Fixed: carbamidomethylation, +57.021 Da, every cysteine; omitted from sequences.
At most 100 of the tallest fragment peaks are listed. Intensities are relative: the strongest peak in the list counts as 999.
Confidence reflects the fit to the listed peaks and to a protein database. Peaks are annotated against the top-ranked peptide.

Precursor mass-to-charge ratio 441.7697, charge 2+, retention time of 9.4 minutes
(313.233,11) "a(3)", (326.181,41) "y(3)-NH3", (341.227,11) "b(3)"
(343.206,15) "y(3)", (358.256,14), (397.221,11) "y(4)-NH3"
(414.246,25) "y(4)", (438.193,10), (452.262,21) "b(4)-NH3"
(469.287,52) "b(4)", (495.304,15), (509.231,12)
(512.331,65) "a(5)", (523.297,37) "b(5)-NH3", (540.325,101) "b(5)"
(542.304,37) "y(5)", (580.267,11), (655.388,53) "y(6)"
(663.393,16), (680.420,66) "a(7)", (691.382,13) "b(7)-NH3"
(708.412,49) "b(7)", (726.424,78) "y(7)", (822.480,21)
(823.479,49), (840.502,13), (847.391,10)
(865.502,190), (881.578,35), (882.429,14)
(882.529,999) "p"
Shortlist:
#1 RAIQAPAR (99%)
Mods: none
Formula: C37H67N15O10
Theoretical neutral mass: 881.5195 Da
Mass error: +6.0 ppm
Matched intensity: 80%
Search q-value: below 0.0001
Protein match: Chaperonin GroEL (groEL, P0CB35)
Organism: Brucella abortus
Precursor neutral mass: 881.525 Da
Order not fixed by the main ion series: P6-A7

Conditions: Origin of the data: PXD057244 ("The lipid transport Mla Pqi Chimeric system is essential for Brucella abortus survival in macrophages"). The biological material was derived from Brucella abortus. The protease used was trypsin. Acquisition instrument: timsTOF Pro.